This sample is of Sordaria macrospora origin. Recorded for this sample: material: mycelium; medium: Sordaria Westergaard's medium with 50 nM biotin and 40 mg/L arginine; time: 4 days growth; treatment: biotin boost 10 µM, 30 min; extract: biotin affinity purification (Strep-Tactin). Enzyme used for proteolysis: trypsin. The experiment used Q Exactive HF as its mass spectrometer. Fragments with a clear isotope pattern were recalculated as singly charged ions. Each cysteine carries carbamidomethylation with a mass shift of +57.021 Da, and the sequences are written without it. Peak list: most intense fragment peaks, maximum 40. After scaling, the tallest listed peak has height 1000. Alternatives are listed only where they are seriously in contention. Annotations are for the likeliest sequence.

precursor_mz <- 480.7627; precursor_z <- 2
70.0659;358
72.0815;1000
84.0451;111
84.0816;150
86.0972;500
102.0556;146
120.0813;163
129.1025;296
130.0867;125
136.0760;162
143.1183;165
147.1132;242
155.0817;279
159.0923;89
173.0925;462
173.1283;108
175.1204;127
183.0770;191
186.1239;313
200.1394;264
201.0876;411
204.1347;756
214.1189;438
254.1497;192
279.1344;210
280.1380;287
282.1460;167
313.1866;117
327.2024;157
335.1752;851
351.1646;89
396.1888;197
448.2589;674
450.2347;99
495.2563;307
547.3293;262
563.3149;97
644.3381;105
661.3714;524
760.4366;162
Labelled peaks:
72.0815	immonium V
335.1752	y3
204.1347	y2
448.2589	y4
661.3714	y6
86.0972	immonium L/I
173.0925	a2
214.1189	internal VN
201.0876	b2
186.1239	y2-18
495.2563	b5-18
129.1025	y1-18
547.3293	y5
147.1132	y1
396.1888	b4-18
183.0770	b2-18
282.1460	b3-18
760.4366	y7
327.2024	internal NVI
84.0816	immonium K-17
102.0556	a1
130.0867	y1-17
313.1866	internal VNV
84.0451	immonium E-18
ID: EAVNVIMGK (almost certain)
Modified residues: none | Chemical formula: C41H73N11O13S | Calculated mass: 959.5110 Da | Mass error: -0.2 ppm | Species: Sordaria macrospora